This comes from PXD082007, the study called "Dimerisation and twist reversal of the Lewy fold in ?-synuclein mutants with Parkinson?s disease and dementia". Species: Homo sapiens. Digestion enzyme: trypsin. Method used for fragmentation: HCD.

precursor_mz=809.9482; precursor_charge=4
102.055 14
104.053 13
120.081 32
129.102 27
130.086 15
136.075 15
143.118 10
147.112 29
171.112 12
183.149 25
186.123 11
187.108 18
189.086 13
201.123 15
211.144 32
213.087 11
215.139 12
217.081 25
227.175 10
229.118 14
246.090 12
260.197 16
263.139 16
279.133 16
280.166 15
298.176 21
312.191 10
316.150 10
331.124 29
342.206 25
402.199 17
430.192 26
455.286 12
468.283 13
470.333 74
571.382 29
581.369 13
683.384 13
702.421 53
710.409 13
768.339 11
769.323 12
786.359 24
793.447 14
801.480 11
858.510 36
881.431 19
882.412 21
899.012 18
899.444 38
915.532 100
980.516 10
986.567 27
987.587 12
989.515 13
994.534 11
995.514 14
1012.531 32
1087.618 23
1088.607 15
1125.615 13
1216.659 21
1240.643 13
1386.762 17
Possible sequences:
#1 SENVQDLLLLDVTPLSLGIETAGGVMTPLIK: very high
PTMs: none
Formula: C144H246N34O47S
Share of listed intensity explained: 76%
Backbone bonds with an ion: 20 of 30
Species: Homo sapiens
Measured neutral mass: 3235.764 Da
Order not fixed by the main ion series: S1-E2, Q5-L7, V12-T13, P14-L17, G18-I19, G24-V25, P28-L29
Identified fragments: [(147.11, "y1"), (260.20, "y2"), (470.33, "y4"), (571.38, "y5"), (702.42, "y6"), (858.51, "y8"), (915.53, "y9"), (986.57, "y10"), (1087.62, "y11"), (1216.66, "y12"), (1386.76, "y14"), (899.01, "y18^2"), (217.08, "b2"), (331.12, "b3"), (430.19, "b4"), (786.36, "b7"), (899.44, "b8"), (1012.53, "b9"), (1125.62, "b10"), (1240.64, "b11"), (129.10, "y1-18"), (130.09, "y1-17"), (881.43, "b8-18"), (882.41, "b8-17"), (189.09, "a2"), (402.20, "a4"), (143.12, "int LG-28"), (171.11, "int LG"), (183.15, "int PL-28"), (201.12, "int VT"), (211.14, "int PL"), (227.18, "int LL"), (229.12, "int DL"), (280.17, "int VTP-18"), (298.18, "int VTP"), (312.19, "int TPL"), (316.15, "int DVT"), (455.29, "int DLLL"), (468.28, "int PLSLG"), (581.37, "int PLSLGI"), (102.06, "immonium E"), (104.05, "immonium M")]